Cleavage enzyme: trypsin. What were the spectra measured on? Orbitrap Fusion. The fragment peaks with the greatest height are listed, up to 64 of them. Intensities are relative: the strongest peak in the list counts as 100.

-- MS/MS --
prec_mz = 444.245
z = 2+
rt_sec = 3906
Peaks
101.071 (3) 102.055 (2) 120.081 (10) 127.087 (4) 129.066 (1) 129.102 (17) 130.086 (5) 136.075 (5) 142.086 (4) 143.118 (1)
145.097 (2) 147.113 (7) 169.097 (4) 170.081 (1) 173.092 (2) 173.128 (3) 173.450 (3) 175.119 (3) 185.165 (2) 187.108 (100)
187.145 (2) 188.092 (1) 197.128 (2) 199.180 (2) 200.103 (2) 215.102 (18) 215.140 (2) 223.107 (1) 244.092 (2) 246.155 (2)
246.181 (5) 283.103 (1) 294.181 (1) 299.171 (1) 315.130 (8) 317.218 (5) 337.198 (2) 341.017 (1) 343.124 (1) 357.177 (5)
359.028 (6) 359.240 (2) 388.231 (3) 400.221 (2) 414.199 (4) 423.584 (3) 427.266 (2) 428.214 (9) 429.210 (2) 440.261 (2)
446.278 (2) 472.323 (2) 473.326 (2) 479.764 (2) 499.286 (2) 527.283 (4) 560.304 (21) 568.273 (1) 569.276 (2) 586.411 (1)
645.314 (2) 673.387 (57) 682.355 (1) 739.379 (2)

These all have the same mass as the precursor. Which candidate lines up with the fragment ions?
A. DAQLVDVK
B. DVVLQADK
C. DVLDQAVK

DVLDQAVK, labeled C.

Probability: 98%
Peak annotations: 101.07 Imm-Q; 129.10 y1-H2O+; 130.09 y1-NH3+; 147.11 y1+; 187.11 a2+; 200.10 internal QA; 215.10 b2+; 244.09 internal DQ; 246.18 y2+; 299.17 internal QAV; 315.13 internal DQA; 317.22 y3+; 337.20 y6++; 357.18 internal LDQ; 414.20 internal DQAV; 427.27 y4-H2O+; 428.21 internal LDQA; 560.30 y5+; 673.39 y6+